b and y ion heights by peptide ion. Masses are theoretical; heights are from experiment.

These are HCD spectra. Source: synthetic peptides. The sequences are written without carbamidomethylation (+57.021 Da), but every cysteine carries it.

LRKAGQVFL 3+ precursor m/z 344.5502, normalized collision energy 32
132.102	999	y1
263.677	56	b5^2
270.192	169	b2
279.170	92	y2
327.706	130	b6^2
377.240	100	b7^2
398.287	88	b3
469.325	114	b4
526.346	153	b5
654.405	713	b6
753.473	81	b7

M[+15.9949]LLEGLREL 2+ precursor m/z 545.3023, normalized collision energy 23
132.102	31	y1
261.127	639	b2
358.701	7	y6^2
374.211	515	b3
415.234	53	b7^2
415.243	53	y7^2
417.246	140	y3
479.755	134	b8^2
503.253	174	b4
530.330	62	y4
560.275	28	b5
587.351	521	y5
673.359	35	b6
716.394	896	y6
829.478	999	y7
942.562	85	y8
958.503	30	b8

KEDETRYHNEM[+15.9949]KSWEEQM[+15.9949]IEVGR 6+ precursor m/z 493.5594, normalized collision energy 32
166.108	28	y3^2
175.119	539	y1
187.090	18	b3^2
232.140	338	y2
287.171	18	y5^2
331.209	999	y3
373.172	18	b3
391.848	42	b9^3
434.862	45	b10^3
460.251	910	y4
502.214	53	b4
530.246	101	b8^2
573.336	148	y5
587.268	92	b9^2
660.623	75	b15^3
703.637	196	b16^3
746.324	77	b17^3

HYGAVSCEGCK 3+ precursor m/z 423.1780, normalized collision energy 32
147.113	288	y1
264.632	16	b5^2
301.130	347	b2
307.143	165	y2
308.148	56	b6^2
327.123	46	y5^2
358.151	197	b3
364.165	424	y3
370.639	25	y6^2
429.188	999	b4
493.208	397	y4
528.257	358	b5
615.289	55	b6
653.238	271	y5
740.270	285	y6

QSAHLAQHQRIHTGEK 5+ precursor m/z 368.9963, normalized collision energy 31
147.113	660	y1
276.155	62	y2
333.177	610	y3
369.200	999	y9^3
434.225	554	y4
435.565	219	y11^3
473.260	208	y12^3
484.767	361	y8^2
553.297	619	y9^2
571.283	435	y5
608.315	242	b6
617.326	85	y10^2
652.845	362	y11^2
709.387	183	y12^2